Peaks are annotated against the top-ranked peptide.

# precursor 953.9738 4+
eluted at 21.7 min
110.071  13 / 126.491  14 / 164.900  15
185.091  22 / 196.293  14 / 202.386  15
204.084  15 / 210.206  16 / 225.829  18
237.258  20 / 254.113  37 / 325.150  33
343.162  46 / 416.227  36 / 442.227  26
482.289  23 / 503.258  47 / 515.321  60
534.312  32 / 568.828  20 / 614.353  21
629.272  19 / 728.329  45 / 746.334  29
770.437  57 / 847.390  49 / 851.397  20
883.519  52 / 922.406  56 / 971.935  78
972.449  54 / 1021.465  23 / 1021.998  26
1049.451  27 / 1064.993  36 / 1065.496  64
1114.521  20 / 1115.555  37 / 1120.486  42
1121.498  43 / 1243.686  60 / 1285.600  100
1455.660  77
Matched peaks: y4 (416.227); y5 +S (503.258); y8 +GGE (746.334); y9 +T (847.390); y11 +SD (1049.451); y12 +A (1120.486); y13^2+ +H (629.272); y15 +PT (1455.660); y15^2+ (728.329); y19^2+ (922.406); y20^2+ +V (971.935); y21^2+ +V (1021.465); y22^2+ +S (1064.993); y23^2+ +V (1114.521); y27^2+ (1285.600); b5 (515.321); b8 +PSA (770.437); b9 +L (883.519); b13 (1243.686); b11-H2O^2+ (534.312); internal-PS (185.091); internal-SAPS (343.162); internal-PSSAV (442.227); imm(H) (110.071); y22^2+ 13C (1065.496); y12 13C (1121.498)
Putative peptide: KSSVLPSALTTSAPSSAVSVVSSVDPTHASDTGGESPGSR
Confidence in the match: highly likely, 90%
Alternatives: none in contention
Intensity explained: 75%
Bonds covered: 17 of 39
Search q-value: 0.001
Source protein: Lipopolysaccharide-responsive and beige-like anchor protein (Lrba, Q9ESE1)
Precursor neutral mass: 3811.866 Da
Residues the ladder does not order: K1-L5, P6-A8, T10-A13, P14-A17, S22-D25, P26-T27, S30-D31, G33-E35, P37-R40

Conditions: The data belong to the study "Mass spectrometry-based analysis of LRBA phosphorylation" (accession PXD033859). Sample: Mus musculus. The sample: strain: HEK293T; extract: trypsin digest. The digestion used trypsin. Tandem mass spectra were obtained on Orbitrap Fusion Lumos.